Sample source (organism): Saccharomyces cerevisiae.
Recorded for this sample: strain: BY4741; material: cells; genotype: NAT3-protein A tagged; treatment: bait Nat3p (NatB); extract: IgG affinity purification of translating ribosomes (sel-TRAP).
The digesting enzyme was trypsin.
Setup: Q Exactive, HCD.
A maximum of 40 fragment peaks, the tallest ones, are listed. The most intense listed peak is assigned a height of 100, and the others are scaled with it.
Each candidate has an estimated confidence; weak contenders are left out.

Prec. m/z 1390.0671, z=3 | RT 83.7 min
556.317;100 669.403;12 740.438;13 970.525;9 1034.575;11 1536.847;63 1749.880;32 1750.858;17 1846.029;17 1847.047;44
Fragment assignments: 556.317 y5+ | 669.403 y6+ | 740.438 y7+ | 970.525 y9+ | 1034.575 b10+ | 1536.847 y14+ | 1749.880 b16+ | 1846.029 y17+
Best hit: LVQGLHSADILTDQEEPFVETPVLPQDLLTEAIPGNIR
Probability correct: 0.60
Alternative assignments: anything else (prob. 0.40)
Neutral mass: 4167.179 Da